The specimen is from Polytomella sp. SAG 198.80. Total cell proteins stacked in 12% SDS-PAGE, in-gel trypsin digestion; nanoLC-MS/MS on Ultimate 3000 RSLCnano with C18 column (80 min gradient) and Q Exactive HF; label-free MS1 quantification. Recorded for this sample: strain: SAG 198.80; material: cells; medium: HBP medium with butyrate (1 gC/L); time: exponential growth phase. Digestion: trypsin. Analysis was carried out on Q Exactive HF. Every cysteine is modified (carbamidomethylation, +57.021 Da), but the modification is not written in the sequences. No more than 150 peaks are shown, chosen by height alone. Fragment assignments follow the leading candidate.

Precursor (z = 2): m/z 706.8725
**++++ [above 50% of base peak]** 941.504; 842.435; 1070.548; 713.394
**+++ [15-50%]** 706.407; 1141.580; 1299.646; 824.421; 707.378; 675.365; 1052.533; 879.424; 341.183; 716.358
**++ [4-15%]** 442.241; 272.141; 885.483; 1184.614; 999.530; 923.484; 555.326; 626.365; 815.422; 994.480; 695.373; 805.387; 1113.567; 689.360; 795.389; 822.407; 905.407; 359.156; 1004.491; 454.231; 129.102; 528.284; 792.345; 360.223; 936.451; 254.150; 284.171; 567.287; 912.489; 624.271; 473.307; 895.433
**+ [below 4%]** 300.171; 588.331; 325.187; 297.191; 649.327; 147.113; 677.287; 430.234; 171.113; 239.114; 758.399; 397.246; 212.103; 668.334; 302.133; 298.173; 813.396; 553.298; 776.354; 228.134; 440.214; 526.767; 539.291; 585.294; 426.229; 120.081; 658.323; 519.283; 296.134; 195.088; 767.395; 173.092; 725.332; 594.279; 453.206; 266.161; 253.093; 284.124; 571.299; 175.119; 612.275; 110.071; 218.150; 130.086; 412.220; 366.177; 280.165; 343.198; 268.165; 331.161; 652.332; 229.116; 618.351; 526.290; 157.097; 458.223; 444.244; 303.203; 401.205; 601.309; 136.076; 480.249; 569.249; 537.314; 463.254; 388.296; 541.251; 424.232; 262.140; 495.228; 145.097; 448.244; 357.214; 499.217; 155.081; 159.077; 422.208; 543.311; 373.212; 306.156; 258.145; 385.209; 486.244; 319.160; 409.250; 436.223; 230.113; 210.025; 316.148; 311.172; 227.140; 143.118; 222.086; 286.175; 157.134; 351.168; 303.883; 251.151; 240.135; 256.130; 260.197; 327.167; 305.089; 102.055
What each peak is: 147.113 (y1 +K), 284.171 (y2 +H), 442.241 (y4 +TG), 555.326 (y5 +L), 626.365 (y6 +A), 713.394 (y7 +S), 842.435 (y8 +E), 941.504 (y9 +V), 1070.548 (y10 +E), 1141.580 (y11 +A), 1299.646 (y13 +GT), 171.113 (b2 +IG), 343.198 (b4 +TA), 129.102 (y1-H2O), 130.086 (y1-NH3), 266.161 (y2-H2O), 424.232 (y4-H2O), 537.314 (y5-H2O), 824.421 (y8-H2O), 1052.533 (y10-H2O), 526.767 (y10-H2O^2), 254.150 (b3-H2O), 325.187 (b4-H2O), 454.231 (b5-H2O), 553.298 (b6-H2O), 143.118 (a2), 145.097 (int TA-CO), 155.081 (int TA-H2O), 159.077 (int GT), 173.092 (int TA), 195.088 (int GH), 212.103 (int GTA-H2O), 230.113 (int GTA), 268.165 (int ALT-H2O), 284.124 (int TAE-H2O), 286.175 (int ALT), 296.134 (int TGH), 302.133 (int TAE), 316.148 (int VES), 359.156 (int GTAE), 401.205 (int TAEV), 102.055 (Imm-E), 110.071 (Imm-H)
Interpretation: IGTAEVESALTGHK
Match probability: 0.99
Elemental formula: C60H101N17O22; Calculated mass: 1411.7307 Da; Mass error: -0.2 ppm; Share of listed intensity explained: 54%; Observed mass: 1411.730 Da; Residues whose order the peaks leave open: T11-G12